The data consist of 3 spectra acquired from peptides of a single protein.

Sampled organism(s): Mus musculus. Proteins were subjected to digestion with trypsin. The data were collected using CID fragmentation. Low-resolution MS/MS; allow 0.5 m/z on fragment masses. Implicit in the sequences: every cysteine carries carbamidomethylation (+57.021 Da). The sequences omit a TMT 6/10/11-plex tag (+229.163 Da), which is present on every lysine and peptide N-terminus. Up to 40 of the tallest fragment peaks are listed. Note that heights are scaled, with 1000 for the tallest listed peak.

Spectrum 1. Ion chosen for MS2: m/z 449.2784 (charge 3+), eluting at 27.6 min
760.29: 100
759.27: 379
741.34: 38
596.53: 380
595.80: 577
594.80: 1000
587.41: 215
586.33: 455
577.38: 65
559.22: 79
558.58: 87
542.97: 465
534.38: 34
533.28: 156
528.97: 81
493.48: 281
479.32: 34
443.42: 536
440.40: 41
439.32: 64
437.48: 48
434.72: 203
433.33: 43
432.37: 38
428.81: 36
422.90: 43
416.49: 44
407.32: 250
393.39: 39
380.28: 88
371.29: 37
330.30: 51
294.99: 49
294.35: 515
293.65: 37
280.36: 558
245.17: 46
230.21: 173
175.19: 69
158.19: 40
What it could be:
1) KPETAVSR (secure, 99%)
Annotated peaks: 443.42: prec-18(3+); 294.35: b1(2+); 542.97: b6(2+); 586.33: b7(2+); 759.27: y7; 493.48: b5(2+); 407.32: b3(2+); 533.28: y5; 760.29: y7 isotope; 380.28: y7(2+); 175.19: y1; 245.17: y2-17; 741.34: y7-18; 432.37: y4; 534.38: y5 isotope

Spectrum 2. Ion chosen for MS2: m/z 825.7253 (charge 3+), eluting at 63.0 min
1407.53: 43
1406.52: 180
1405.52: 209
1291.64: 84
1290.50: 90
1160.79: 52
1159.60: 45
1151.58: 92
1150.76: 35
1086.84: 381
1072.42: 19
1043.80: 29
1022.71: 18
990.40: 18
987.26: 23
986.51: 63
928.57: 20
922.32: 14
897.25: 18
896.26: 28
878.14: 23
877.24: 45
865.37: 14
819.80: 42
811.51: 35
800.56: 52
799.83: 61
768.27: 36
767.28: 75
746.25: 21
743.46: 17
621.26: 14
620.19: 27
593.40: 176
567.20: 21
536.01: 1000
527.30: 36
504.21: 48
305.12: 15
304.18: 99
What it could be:
1) CTEQELGGADDPARLEAEER (secure, 99%)
Annotated peaks: 536.01: y9(2+); 1086.84: b18(2+); 1405.52: b11; 1406.52: b11 isotope; 593.40: y10(2+); 304.18: y2; 1290.50: b10; 1291.64: b10 isotope; 986.51: b16(2+); 799.83: y15(2+); 504.21: y4; 877.24: b5; 819.80: prec-18(3+); 620.19: b3; 878.14: b5 isotope; 746.25: y6; 928.57: y17(2+); 990.40: b6; 621.26: b3 isotope

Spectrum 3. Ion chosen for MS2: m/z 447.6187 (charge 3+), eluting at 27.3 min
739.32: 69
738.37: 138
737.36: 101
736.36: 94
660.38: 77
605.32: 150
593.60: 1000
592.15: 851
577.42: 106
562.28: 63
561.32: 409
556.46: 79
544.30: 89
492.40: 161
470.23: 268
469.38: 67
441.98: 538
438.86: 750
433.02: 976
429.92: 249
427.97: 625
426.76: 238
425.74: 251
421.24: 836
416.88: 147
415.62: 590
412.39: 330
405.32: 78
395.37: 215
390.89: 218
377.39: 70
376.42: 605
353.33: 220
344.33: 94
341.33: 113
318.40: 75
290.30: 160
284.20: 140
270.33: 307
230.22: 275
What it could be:
1) RTPPVNAK (probable, 95%)
Annotated peaks: 427.97: y6(2+); 376.42: y1; 441.98: prec-18(3+); 561.32: y3; 390.89: b5(2+); 341.33: b4(2+); 544.30: y3-17; 556.46: a3; 660.38: y4; 377.39: y1 isotope; 562.28: y3 isotope

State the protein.
Capping protein-inhibiting regulator of actin dynamics (Cracd, Q5PR69).

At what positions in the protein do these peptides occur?
CTEQELGGADDPARLEAEER (316-335), RTPPVNAK (782-789), KPETAVSR (1213-1220).

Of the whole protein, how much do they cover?
Coverage: 36 of 1291 residues, 3%.